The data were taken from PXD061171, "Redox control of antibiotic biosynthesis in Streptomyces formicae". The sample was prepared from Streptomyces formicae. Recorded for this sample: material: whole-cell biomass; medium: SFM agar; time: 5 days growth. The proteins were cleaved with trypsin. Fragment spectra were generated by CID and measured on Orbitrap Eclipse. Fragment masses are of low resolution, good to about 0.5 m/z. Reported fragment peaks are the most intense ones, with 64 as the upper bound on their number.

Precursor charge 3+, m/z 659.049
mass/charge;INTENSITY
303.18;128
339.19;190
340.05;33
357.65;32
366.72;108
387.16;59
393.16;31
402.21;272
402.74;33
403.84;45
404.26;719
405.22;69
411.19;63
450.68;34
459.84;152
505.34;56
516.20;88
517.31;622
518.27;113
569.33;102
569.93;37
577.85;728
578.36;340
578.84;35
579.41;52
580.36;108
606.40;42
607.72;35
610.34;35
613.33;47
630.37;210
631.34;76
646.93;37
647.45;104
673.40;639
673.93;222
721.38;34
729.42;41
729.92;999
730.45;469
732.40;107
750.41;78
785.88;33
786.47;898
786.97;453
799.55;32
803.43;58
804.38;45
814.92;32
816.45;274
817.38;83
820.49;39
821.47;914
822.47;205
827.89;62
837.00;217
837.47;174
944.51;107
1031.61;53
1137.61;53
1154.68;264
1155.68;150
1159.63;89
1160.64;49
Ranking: {"[+304.2071]-SLTGSAPLQWLITQR": 0.99}
PTMs: a TMTpro tag on the N-terminus
Molecular formula: C83[13C]7H148N22[15N]2O25
Matched intensity: 73%
Bonds covered: 11 of 14
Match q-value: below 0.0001
Residues the ladder does not order: S1-L2, G4-S5, Q14-R15
Explained peaks: 303.18 y2; 404.26 y3; 517.31 y4; 630.37 y5; 816.45 y6; 944.51 y7; 1154.68 y9; 577.85 y9^2; 505.34 b2; 606.40 b3; 750.41 b5; 821.47 b6; 459.84 b7^2; 1031.61 b8; 516.20 b8^2; 1159.63 b9; 580.36 b9^2; 673.40 b10^2; 729.92 b11^2; 786.47 b12^2; 837.00 b13^2; 387.16 y3-17; 1137.61 y9-17; 732.40 b5-18; 803.43 b6-18; 569.33 y9-17^2 or y9-18^2; 405.22 y3 iso1; 518.27 y4 iso1; 631.34 y5 iso1; 817.38 y6 iso1; 822.47 b6 iso1; 1155.68 y9 iso1; 1160.64 b9 iso1